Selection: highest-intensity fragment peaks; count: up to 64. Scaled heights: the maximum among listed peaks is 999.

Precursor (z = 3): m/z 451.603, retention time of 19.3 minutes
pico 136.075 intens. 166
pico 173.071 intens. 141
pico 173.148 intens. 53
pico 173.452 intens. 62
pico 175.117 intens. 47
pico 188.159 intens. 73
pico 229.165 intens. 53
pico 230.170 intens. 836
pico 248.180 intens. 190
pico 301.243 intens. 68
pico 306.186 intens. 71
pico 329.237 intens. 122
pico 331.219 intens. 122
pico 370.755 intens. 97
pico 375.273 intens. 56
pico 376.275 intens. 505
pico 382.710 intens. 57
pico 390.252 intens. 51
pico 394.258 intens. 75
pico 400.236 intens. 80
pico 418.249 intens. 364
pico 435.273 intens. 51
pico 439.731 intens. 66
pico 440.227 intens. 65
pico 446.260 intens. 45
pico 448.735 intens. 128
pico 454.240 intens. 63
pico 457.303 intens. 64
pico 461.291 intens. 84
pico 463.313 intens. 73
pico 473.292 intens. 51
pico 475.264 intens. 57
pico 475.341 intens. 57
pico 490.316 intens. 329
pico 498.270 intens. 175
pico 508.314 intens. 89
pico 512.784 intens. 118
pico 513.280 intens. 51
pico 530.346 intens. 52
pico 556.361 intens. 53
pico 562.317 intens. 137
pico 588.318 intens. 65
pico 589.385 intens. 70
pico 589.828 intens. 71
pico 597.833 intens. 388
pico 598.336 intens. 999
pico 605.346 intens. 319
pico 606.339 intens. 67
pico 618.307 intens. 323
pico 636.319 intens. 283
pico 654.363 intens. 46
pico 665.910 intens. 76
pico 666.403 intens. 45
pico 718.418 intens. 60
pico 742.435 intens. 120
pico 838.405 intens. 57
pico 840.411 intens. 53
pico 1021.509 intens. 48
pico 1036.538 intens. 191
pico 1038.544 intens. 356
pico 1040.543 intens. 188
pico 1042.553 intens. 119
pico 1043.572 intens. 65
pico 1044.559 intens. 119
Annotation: 376.275: y1, 475.341: y2, 589.385: y3, 512.784: y7²⁺, 329.237: b1, 301.243: a1, 230.170: intact tag
Proposed peptide: (+229.16)-VLANDNVK(+229.16) with a sodium ion in place of a proton (+21.982 Da); the site is not settled
Posterior probability: 35%

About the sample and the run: Source organism: Arabidopsis thaliana. Quantitative proteomics of Arabidopsis thaliana seedlings comparing the gr1 mutant with wild type. Samples were TMT 6-plex labelled, pooled and fractionated by high pH reverse-phase HPLC, so each run is one fraction of the mixed sample. Experimental condition: material: seedling. Peptides were produced with trypsin as the protease. MS/MS on Q Exactive, fragmentation by HCD.